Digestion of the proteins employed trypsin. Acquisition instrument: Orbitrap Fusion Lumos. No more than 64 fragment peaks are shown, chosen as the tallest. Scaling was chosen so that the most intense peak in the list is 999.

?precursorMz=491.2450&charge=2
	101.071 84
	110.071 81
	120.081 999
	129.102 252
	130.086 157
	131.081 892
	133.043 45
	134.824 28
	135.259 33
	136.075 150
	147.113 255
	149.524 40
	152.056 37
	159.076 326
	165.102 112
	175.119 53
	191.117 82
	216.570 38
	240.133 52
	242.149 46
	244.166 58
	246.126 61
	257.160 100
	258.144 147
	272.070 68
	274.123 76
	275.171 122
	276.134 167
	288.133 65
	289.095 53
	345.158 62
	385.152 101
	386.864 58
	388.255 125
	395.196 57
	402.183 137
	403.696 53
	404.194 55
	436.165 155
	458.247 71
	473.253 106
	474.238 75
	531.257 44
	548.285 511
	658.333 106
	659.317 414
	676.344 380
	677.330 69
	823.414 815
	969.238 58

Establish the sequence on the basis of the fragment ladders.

Precursor neutral mass is 980.475 Da (m/z 491.2450, charge state 2+).

Stepping through the y ions from the C-terminus, beginning from water plus a proton (19.018):
y1 147.113: +128.095 = K
y2 275.171: +128.058 = Q
y3 388.255: +113.084 = L/I
y4 548.285: +160.030 = C(+57.02)
y5 676.344: +128.059 = Q
y6 823.414: +147.070 = F
Subtracting the last y ion from MH+: 158.07 = a gap that may be A + S, or G + T (this step gives no order)

These steps get as far as <158.07>FQC(+57.02)LQK, leaving the gaps open. L stands for leucine or isoleucine, which have the same mass.

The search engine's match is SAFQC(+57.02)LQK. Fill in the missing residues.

158.07 = SA (calculated 158.069)
Peptide mass: 980.475 Da (calculated).

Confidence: 99%
Marked peaks:
- 101.07: imm Q
- 120.08: imm F
- 129.10: y1-H2O
- 130.09: y1-NH3
- 131.08: a2
- 133.04: imm C(cam)
- 147.11: y1
- 159.08: b2
- 242.15: int. LQ
- 246.13: int. C(+57.02)L-CO
- 257.16: y2-H2O
- 258.14: y2-NH3
- 274.12: int. C(+57.02)L
- 275.17: y2
- 276.13: int. FQ
- 288.13: b3-H2O
- 289.10: int. QC(+57.02)
- 388.26: y3
- 402.18: int. QC(+57.02)L
- 403.70: y6-NH3++
- 404.19: y6-NH3++ 13C
- 436.17: int. FQC(+57.02)
- 531.26: y4-NH3
- 548.29: y4
- 659.32: y5-NH3
- 676.34: y5
- 823.41: y6